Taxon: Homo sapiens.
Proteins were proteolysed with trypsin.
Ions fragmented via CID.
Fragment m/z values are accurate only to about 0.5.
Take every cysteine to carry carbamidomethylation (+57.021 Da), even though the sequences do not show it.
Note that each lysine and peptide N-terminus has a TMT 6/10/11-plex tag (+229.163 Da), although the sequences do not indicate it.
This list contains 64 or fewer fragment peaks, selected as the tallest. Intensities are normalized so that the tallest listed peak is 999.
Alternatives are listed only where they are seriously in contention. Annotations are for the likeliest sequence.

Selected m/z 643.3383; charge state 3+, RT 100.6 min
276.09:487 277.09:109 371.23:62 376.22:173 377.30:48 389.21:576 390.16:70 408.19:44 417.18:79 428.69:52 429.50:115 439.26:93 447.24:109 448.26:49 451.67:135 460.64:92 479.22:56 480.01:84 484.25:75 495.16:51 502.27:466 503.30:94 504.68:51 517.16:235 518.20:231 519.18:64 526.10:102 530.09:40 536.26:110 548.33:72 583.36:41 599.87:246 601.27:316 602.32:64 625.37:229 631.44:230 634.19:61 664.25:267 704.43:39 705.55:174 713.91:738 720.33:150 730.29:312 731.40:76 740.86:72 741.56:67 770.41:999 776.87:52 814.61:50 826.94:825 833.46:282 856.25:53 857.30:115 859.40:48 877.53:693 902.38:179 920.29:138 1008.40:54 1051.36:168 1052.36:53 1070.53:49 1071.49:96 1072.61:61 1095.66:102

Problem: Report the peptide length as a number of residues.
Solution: 14 residues in total.

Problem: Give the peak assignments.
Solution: y2 276.09, y3 389.21, y4 502.27, y5 601.27, y6 730.29, y7^2 439.26, y8 1008.40, y8^2 504.68, y9 1095.66, y9^2 548.33, b4 720.33, b5 833.46, b6 920.29, b7 1051.36, b7^2 526.10, b8^2 599.87, b9^2 664.25, b11^2 770.41, b12^2 826.94, y3-18 371.23, y4-18 484.25, y5-18 583.36, y7-18 859.40, b6-18 902.38, b7-18^2 517.16, y7 or b13^2 877.53, y3+i 390.16, y5+i 602.32, y6+i 731.40, b7+i 1052.36

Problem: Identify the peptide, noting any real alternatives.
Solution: LCCGLSMFEVILTR (confidence 99%)

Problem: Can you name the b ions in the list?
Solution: b4, b5, b6, b7, b8, b9, b11 and b12.